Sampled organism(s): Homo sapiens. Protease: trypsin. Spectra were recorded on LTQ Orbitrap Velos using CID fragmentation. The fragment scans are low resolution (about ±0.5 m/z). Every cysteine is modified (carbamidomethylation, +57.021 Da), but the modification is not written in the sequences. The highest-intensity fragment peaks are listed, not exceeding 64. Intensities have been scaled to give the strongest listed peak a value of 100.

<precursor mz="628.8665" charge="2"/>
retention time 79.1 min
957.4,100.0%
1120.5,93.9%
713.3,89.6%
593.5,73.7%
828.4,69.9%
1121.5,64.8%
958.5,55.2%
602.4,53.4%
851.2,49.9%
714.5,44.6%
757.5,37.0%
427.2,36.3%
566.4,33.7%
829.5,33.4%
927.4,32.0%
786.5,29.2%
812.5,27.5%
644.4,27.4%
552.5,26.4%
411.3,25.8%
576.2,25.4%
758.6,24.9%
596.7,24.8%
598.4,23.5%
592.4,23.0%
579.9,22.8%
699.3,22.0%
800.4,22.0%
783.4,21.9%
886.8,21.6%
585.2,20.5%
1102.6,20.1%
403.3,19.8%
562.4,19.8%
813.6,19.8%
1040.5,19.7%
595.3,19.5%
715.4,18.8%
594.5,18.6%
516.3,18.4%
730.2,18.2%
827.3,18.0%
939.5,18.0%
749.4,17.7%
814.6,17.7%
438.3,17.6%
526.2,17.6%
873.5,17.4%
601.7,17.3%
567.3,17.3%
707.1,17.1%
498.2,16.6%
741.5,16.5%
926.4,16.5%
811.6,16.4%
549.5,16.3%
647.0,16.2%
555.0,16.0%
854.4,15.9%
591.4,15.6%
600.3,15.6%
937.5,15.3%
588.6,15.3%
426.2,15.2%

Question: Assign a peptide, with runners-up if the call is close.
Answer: K[Label:13C(6)15N(2)]YEAIQLTFK[Label:13C(6)15N(2)]
Match confidence: almost certain

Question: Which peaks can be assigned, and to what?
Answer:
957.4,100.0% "y_8"
1120.5,93.9% "y_9"
713.3,89.6% "n/a"
593.5,73.7% "n/a"
828.4,69.9% "y_7"
1121.5,64.8% "y_9 iso1"
958.5,55.2% "y_8 iso1"
602.4,53.4% "n/a"
851.2,49.9% "n/a"
714.5,44.6% "n/a"
757.5,37.0% "y_6"
427.2,36.3% "n/a"
566.4,33.7% "n/a"
829.5,33.4% "y_7 iso1"
927.4,32.0% "n/a"
786.5,29.2% "n/a"
812.5,27.5% "n/a"
644.4,27.4% "y_5"
552.5,26.4% "n/a"
411.3,25.8% "n/a"
576.2,25.4% "n/a"
758.6,24.9% "n/a"
596.7,24.8% "n/a"
598.4,23.5% "n/a"
592.4,23.0% "n/a"
579.9,22.8% "n/a"
699.3,22.0% "n/a"
800.4,22.0% "n/a"
783.4,21.9% "n/a"
886.8,21.6% "n/a"
585.2,20.5% "n/a"
1102.6,20.1% "b_9"
403.3,19.8% "y_3"
562.4,19.8% "n/a"
813.6,19.8% "n/a"
1040.5,19.7% "n/a"
595.3,19.5% "b_5-H2O"
715.4,18.8% "n/a"
594.5,18.6% "n/a"
516.3,18.4% "y_4"
730.2,18.2% "n/a"
827.3,18.0% "n/a"
939.5,18.0% "n/a"
749.4,17.7% "n/a"
814.6,17.7% "n/a"
438.3,17.6% "n/a"
526.2,17.6% "n/a"
873.5,17.4% "n/a"
601.7,17.3% "n/a"
567.3,17.3% "n/a"
707.1,17.1% "n/a"
498.2,16.6% "n/a"
741.5,16.5% "b_6"
926.4,16.5% "n/a"
811.6,16.4% "n/a"
549.5,16.3% "n/a"
647.0,16.2% "n/a"
555.0,16.0% "n/a"
854.4,15.9% "b_7"
591.4,15.6% "n/a"
600.3,15.6% "n/a"
937.5,15.3% "b_8-H2O"
588.6,15.3% "n/a"
426.2,15.2% "n/a"